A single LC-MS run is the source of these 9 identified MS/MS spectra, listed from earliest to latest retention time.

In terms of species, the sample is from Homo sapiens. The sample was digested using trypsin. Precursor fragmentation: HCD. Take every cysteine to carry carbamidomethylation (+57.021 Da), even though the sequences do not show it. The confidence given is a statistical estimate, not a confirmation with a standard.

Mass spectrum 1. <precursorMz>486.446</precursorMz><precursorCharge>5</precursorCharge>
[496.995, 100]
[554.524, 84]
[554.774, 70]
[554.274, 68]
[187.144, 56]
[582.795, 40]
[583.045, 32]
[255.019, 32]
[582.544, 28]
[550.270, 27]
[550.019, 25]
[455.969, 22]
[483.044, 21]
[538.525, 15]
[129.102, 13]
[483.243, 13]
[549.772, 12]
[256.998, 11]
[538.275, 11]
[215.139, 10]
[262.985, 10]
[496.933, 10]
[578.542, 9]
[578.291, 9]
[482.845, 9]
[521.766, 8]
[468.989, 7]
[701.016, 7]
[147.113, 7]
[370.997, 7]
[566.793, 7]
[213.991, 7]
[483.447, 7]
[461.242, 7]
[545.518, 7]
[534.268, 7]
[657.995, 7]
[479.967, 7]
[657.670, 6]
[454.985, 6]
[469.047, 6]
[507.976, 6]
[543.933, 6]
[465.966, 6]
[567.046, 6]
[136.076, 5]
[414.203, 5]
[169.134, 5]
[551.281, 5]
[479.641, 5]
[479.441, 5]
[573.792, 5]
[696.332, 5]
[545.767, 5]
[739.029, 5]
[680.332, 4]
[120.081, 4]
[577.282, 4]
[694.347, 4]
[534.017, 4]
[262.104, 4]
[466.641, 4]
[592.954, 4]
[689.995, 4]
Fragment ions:
m/z 187.144: a2
m/z 483.044: precursor-NH3^5+
m/z 129.102: y1-H2O
m/z 483.243: precursor-NH3^5+ iso1
m/z 215.139: b2
m/z 482.845: precursor-H2O^5+
m/z 521.766: y8^2+
m/z 147.113: y1
m/z 483.447: precursor-NH3^5+ iso2
m/z 534.268: y4-NH3
m/z 657.670: y15^3+
m/z 414.203: y6^2+
m/z 551.281: y4
m/z 680.332: y5
m/z 120.081: F immonium
m/z 577.282: y9-H2O^2+
Best match: TLNEEKRKEEESKFEEM[Oxidation]KK [0.90]
Modified residues: oxidation on M17; Source protein: Nucleobindin-2 (NUCB2, P80303); Measured neutral mass: 2427.194 Da; Order taken from the database: T1-L2, N3-E4, E5-E11, S12-K13, E16-K18

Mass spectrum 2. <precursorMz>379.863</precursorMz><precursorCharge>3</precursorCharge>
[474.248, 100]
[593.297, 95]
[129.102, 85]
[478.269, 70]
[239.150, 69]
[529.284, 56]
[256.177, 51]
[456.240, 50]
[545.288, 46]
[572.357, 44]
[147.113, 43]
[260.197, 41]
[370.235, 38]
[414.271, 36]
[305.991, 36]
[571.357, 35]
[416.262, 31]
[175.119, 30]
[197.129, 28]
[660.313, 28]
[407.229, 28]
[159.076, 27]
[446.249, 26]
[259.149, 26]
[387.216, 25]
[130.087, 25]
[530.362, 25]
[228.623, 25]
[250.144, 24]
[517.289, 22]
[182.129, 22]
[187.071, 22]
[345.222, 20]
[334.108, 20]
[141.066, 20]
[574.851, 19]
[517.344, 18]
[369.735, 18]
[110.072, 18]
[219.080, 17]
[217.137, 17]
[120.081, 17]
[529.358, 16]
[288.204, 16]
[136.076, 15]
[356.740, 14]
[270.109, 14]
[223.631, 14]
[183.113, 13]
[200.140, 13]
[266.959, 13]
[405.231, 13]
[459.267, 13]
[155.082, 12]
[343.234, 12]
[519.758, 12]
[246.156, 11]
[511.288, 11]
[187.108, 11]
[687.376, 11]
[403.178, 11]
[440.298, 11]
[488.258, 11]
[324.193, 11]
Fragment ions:
m/z 474.248: b4
m/z 593.297: y5
m/z 129.102: y1-H2O
m/z 478.269: y4
m/z 239.150: b2-NH3
m/z 256.177: b2
m/z 456.240: b4-H2O
m/z 545.288: b5
m/z 147.113: y1
m/z 260.197: y2
m/z 414.271: y4-CH4SO
m/z 660.313: b6
m/z 407.229: y3
m/z 387.216: b3
m/z 130.087: y1-NH3
m/z 228.623: b4-H2O^2+
m/z 517.289: a5
m/z 334.108: int DAM[Oxidation]
m/z 343.234: y3-CH4SO
m/z 519.758: y9^2+
Best match: VRMSADAM[Oxidation]LK [0.99]
Modified residues: oxidation on M8; Source protein: Troponin I, fast skeletal muscle (TNNI2, P48788); Measured neutral mass: 1136.567 Da; Order taken from the database: none

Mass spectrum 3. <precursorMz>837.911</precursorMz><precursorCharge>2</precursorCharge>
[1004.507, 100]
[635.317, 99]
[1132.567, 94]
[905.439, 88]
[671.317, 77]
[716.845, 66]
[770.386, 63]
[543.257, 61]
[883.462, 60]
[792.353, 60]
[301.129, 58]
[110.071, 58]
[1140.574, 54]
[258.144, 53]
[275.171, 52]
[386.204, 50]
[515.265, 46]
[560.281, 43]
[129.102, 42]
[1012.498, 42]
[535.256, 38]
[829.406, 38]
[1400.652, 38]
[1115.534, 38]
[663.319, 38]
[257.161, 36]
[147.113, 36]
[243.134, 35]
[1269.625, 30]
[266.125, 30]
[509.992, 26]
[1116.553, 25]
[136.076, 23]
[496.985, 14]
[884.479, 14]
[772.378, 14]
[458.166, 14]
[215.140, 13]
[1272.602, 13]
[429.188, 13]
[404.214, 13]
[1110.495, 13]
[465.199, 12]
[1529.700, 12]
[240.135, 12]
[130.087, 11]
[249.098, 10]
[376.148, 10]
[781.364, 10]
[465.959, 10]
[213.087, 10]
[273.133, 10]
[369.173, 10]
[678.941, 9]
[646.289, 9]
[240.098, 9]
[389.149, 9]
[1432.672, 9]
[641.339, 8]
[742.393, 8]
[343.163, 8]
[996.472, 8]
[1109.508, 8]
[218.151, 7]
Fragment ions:
m/z 1004.507: y8
m/z 635.317: y10^2+
m/z 1132.567: y9
m/z 905.439: y7
m/z 671.317: b5
m/z 716.845: y11^2+
m/z 770.386: b6
m/z 543.257: b4
m/z 883.462: b7
m/z 792.353: y6
m/z 301.129: int YH
m/z 110.071: H immonium
m/z 1140.574: b9
m/z 258.144: y2-NH3
m/z 275.171: y2
m/z 386.204: y3-H2O
m/z 515.265: a4
m/z 129.102: y1-H2O
m/z 1012.498: b8
m/z 535.256: y4
m/z 829.406: precursor-NH3^2+
m/z 1400.652: b11
m/z 1115.534: y9-NH3
m/z 663.319: y5
m/z 257.161: y2-H2O
m/z 147.113: y1
m/z 243.134: b2
m/z 1269.625: y10
m/z 266.125: int HQ
m/z 136.076: Y immonium
m/z 215.140: a2
m/z 429.188: int YHQ
m/z 404.214: y3
m/z 130.087: y1-NH3
m/z 781.364: y12^2+
m/z 273.133: int YH-CO
m/z 646.289: y5-NH3
m/z 389.149: int Q[Deamidated]QM
m/z 1432.672: y11
m/z 742.393: a6
Best match: LEYHQVIQ[Deamidated]QMEQK [0.90]; LEYHQVIQQ[Deamidated]MEQK [0.10]
The site of the modification is ambiguous.
Modified residues: deamidation on Q8; Source protein: Nucleobindin-2 (NUCB2, P80303); Measured neutral mass: 1673.807 Da; Order taken from the database: none

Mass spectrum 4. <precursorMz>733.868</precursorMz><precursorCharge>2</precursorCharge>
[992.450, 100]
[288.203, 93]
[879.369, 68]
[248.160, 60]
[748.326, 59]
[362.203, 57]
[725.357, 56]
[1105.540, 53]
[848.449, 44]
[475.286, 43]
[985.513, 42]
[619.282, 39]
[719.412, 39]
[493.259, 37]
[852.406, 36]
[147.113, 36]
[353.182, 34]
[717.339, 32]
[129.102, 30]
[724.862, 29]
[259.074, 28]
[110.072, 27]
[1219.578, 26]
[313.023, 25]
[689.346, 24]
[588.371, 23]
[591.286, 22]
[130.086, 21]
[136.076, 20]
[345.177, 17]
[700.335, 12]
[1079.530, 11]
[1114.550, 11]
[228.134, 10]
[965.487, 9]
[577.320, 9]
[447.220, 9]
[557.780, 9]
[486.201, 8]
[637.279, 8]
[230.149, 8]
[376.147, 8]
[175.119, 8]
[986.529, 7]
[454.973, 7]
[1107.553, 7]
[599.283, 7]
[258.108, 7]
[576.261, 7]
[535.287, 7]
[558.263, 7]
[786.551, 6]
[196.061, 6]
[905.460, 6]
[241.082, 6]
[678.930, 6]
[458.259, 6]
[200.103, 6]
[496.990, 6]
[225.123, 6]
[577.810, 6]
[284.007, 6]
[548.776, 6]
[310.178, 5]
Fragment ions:
m/z 992.450: b8
m/z 879.369: b7
m/z 248.160: y2
m/z 748.326: b6
m/z 362.203: y3
m/z 725.357: precursor-NH3^2+
m/z 1105.540: b9
m/z 848.449: y7
m/z 475.286: y4
m/z 985.513: y8
m/z 619.282: b5
m/z 719.412: y6
m/z 493.259: y8^2+
m/z 147.113: y1
m/z 353.182: b3
m/z 129.102: y1-H2O
m/z 724.862: precursor-H2O^2+
m/z 110.072: H immonium
m/z 1219.578: b10
m/z 588.371: y5
m/z 591.286: a5
m/z 130.086: y1-NH3
m/z 345.177: y3-NH3
m/z 1114.550: y9
m/z 228.134: int LN
m/z 557.780: y9^2+
m/z 230.149: y2-H2O
m/z 258.108: int QE
m/z 458.259: y4-NH3
m/z 225.123: b2
m/z 548.776: y9-H2O^2+
Best match: [Gln->pyro-Glu]-QLQEHEMLLNTK [0.99]
Modified residues: cyclisation to pyroglutamate on the N-terminus; Source protein: Keratin-like protein KRT222 (KRT222, Q8N1A0); Measured neutral mass: 1465.721 Da; Order taken from the database: Q1-L2

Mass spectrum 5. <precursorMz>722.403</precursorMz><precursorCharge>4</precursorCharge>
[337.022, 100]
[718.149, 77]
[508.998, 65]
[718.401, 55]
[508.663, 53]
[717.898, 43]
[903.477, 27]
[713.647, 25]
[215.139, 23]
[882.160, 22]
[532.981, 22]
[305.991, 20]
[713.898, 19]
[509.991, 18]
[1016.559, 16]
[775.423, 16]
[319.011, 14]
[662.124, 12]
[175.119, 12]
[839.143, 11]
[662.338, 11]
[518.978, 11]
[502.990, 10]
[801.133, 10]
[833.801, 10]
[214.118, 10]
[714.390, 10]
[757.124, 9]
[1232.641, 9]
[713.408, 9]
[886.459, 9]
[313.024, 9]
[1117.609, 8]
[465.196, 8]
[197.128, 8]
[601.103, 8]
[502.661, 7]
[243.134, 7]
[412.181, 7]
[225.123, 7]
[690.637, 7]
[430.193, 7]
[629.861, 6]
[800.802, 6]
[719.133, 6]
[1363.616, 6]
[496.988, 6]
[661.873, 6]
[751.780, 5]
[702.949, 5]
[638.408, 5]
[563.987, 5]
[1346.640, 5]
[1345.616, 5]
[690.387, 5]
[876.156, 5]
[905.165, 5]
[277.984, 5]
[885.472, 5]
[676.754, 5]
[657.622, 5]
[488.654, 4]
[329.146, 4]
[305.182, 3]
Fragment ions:
m/z 718.149: precursor-NH3^4+
m/z 508.998: y12^3+ iso1
m/z 718.401: precursor-NH3^4+ iso1
m/z 508.663: y12^3+
m/z 717.898: precursor-H2O^4+
m/z 215.139: a2
m/z 882.160: y21^3+
m/z 662.124: y21^4+ iso1
m/z 175.119: y1
m/z 839.143: y20^3+
m/z 801.133: y19^3+ iso1
m/z 757.124: y18^3+
m/z 243.134: b2
m/z 225.123: b2-H2O
m/z 800.802: y19^3+
m/z 1363.616: b11
m/z 661.873: y21^4+
m/z 638.408: y5
m/z 1345.616: b11-H2O
Best match: ELEDMNQKLFDLRGKFKRPPLRR [0.90]
Modified residues: none; Source protein: Troponin I, fast skeletal muscle (TNNI2, P48788); Measured neutral mass: 2885.583 Da; Order taken from the database: E1-L2, N6-D11, L12-R18, P19-R22

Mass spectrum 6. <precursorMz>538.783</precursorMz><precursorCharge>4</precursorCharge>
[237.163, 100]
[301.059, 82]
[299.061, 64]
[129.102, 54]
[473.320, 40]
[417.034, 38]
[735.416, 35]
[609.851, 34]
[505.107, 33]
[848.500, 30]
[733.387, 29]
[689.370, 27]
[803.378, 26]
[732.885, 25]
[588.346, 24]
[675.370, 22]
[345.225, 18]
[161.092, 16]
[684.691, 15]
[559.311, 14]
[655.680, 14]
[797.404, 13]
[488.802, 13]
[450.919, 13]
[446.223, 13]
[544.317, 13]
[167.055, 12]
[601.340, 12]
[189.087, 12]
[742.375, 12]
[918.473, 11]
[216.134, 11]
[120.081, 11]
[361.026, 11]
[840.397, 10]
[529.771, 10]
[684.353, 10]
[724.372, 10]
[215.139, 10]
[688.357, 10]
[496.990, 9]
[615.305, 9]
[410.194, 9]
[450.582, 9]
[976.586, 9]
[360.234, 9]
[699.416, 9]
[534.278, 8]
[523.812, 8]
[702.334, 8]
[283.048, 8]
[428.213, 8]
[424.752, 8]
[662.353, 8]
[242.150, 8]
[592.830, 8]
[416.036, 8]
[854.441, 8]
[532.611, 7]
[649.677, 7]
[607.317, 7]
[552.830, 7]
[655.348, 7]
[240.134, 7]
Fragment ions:
m/z 237.163: y4^2+
m/z 129.102: y1-H2O
m/z 473.320: y4
m/z 735.416: y6
m/z 609.851: y10^2+
m/z 848.500: y7
m/z 733.387: y12^2+ iso1
m/z 803.378: b7
m/z 732.885: y12^2+
m/z 588.346: y5
m/z 675.370: y11^2+
m/z 161.092: a2
m/z 684.691: y17^3+ iso1
m/z 559.311: b5
m/z 655.680: y16^3+ iso1
m/z 797.404: y13^2+
m/z 488.802: y8^2+
m/z 450.919: y11^3+ iso1
m/z 446.223: b4
m/z 544.317: y9-NH3^2+
m/z 601.340: y10-NH3^2+
m/z 189.087: b2
m/z 918.473: y15^2+
m/z 216.134: int SK
m/z 120.081: F immonium
m/z 840.397: b14^2+
m/z 684.353: y17^3+
m/z 724.372: y12-NH3^2+
m/z 688.357: b6
m/z 450.582: y11^3+
m/z 976.586: y8
m/z 360.234: y3
m/z 534.278: precursor-H2O^4+
m/z 428.213: b4-H2O
m/z 424.752: y7^2+
m/z 552.830: y9^2+
m/z 655.348: y16^3+
Best match: TSKELEDMNQKLFDLRGK [0.99]
Modified residues: none; Source protein: Troponin I, fast skeletal muscle (TNNI2, P48788); Measured neutral mass: 2151.103 Da; Order taken from the database: R16-K18

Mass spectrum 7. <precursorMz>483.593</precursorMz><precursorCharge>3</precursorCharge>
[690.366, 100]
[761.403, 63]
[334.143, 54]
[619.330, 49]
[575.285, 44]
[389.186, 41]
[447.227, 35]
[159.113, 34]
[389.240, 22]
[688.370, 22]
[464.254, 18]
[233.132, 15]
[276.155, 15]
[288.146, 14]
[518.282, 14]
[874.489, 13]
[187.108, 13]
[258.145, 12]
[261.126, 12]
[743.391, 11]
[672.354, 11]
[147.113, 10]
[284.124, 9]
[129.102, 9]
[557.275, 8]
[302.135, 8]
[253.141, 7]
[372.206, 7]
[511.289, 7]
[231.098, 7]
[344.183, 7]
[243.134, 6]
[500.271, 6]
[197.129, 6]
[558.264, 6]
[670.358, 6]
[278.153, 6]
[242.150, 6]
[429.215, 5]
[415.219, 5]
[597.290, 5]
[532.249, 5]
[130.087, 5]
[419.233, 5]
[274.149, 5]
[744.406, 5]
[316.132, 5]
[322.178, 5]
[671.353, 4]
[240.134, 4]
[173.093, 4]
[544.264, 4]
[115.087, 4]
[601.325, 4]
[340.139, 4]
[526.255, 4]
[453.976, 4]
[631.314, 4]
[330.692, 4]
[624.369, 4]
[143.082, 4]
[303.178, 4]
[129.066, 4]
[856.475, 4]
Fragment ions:
m/z 690.366: y6
m/z 761.403: y7
m/z 334.143: b3
m/z 619.330: y5
m/z 575.285: b5
m/z 389.186: int M[Oxidation]LQ
m/z 447.227: b4
m/z 159.113: a2
m/z 389.240: y3
m/z 688.370: b6
m/z 233.132: int M[Oxidation]L-CO
m/z 276.155: y2
m/z 518.282: y4
m/z 874.489: y8
m/z 187.108: b2
m/z 258.145: y2-H2O
m/z 261.126: int M[Oxidation]L
m/z 743.391: y7-H2O
m/z 672.354: y6-H2O
m/z 147.113: y1
m/z 284.124: int ATE-H2O
m/z 129.102: y1-H2O
m/z 557.275: b5-H2O
m/z 302.135: int ATE
m/z 511.289: b5-CH4SO
m/z 231.098: int TE
m/z 344.183: int TEL
m/z 243.134: int EL
m/z 500.271: y4-H2O
m/z 558.264: b5-NH3
m/z 670.358: b6-H2O
m/z 242.150: int LQ
m/z 429.215: b4-H2O
m/z 415.219: int ATEL
m/z 130.087: y1-NH3
m/z 419.233: a4
m/z 316.132: b3-H2O
m/z 173.093: int AT
m/z 115.087: int AA-CO
m/z 601.325: y5-H2O
m/z 624.369: b6-CH4SO
m/z 143.082: int AA
m/z 856.475: y8-H2O
Best match: SVM[Oxidation]LQIAATELEK [0.99]
Modified residues: oxidation on M3; Source protein: Troponin I, fast skeletal muscle (TNNI2, P48788); Measured neutral mass: 1447.757 Da; Order taken from the database: S1-V2

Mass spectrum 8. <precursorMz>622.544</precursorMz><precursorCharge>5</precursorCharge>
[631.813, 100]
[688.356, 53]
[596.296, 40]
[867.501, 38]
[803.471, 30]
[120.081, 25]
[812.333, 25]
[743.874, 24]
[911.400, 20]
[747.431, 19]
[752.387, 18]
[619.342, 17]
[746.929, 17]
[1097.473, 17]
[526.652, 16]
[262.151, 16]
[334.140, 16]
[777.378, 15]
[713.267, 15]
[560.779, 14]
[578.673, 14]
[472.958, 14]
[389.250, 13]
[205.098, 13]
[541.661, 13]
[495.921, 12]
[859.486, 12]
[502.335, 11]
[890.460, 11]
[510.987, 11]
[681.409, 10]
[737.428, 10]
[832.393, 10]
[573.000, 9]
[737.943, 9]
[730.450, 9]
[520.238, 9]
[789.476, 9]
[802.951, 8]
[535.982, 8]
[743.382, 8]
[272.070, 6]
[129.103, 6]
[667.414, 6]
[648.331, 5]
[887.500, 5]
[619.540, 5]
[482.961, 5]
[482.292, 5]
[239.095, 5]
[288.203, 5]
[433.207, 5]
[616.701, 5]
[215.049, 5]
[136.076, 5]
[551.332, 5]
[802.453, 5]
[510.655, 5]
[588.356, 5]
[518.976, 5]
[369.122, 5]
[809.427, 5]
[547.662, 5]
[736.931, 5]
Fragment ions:
m/z 631.813: y11^2+
m/z 688.356: y12^2+
m/z 596.296: y10^2+
m/z 867.501: b15^2+
m/z 803.471: b14^2+
m/z 743.874: y13-NH3^2+
m/z 747.431: b13^2+ iso1
m/z 752.387: y13^2+
m/z 746.929: b13^2+
m/z 262.151: y2
m/z 777.378: y6
m/z 560.779: y9^2+
m/z 578.673: b15^3+
m/z 890.460: y7
m/z 681.409: b12^2+
m/z 520.238: y4
m/z 535.982: b14^3+
m/z 743.382: y13-H2O^2+
m/z 648.331: y5
m/z 588.356: b10^2+
Best match: AITARRQHLKSVMLQIAATELEKEESR [0.99]
Modified residues: none; Source protein: Troponin I, fast skeletal muscle (TNNI2, P48788); Measured neutral mass: 3107.684 Da; Order taken from the database: A1-K10, S11-V12, T19-E20, S26-R27

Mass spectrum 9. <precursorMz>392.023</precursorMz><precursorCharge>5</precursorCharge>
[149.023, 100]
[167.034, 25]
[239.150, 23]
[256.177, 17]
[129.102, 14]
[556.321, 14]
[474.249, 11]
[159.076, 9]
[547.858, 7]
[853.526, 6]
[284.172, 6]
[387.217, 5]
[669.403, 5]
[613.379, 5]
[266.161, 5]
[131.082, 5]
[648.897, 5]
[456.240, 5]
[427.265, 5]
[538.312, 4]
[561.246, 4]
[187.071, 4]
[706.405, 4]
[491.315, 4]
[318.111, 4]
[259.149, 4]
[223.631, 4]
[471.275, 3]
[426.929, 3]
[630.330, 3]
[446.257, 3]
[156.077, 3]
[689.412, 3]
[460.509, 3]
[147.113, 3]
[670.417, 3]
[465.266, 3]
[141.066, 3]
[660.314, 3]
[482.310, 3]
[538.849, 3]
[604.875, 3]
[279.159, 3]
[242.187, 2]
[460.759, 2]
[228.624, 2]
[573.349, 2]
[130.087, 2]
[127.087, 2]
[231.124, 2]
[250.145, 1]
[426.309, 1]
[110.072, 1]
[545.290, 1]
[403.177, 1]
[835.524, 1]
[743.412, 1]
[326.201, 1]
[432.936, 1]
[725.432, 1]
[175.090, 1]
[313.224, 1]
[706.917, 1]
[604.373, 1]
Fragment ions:
m/z 239.150: b2-NH3
m/z 256.177: b2
m/z 129.102: y1-H2O
m/z 556.321: y5
m/z 474.249: b4
m/z 547.858: y10^2+
m/z 853.526: y8
m/z 284.172: y2
m/z 387.217: b3
m/z 669.403: y6
m/z 613.379: y11^2+
m/z 266.161: y2-H2O
m/z 648.897: y12^2+
m/z 456.240: b4-H2O
m/z 427.265: y8^2+
m/z 538.312: y5-H2O
m/z 706.405: y13^2+
m/z 491.315: y9^2+
m/z 318.111: int DAM
m/z 471.275: y13^3+
m/z 446.257: a4
m/z 147.113: y1
m/z 660.314: b6
m/z 482.310: y9-H2O^2+
m/z 538.849: y10-H2O^2+
m/z 228.624: b4-H2O^2+
m/z 130.087: y1-NH3
m/z 426.309: int LKAL
m/z 110.072: H immonium
m/z 545.290: b5
m/z 835.524: y8-H2O
m/z 326.201: y6-H2O^2+
m/z 432.936: y12^3+
m/z 313.224: int LKA
m/z 604.373: y11-H2O^2+
Best match: VRMSADAMLKALLGSKHK [0.99]
Modified residues: none; Source protein: Troponin I, fast skeletal muscle (TNNI2, P48788); Measured neutral mass: 1955.079 Da; Order taken from the database: V1-R2, A11-L12, G14-K16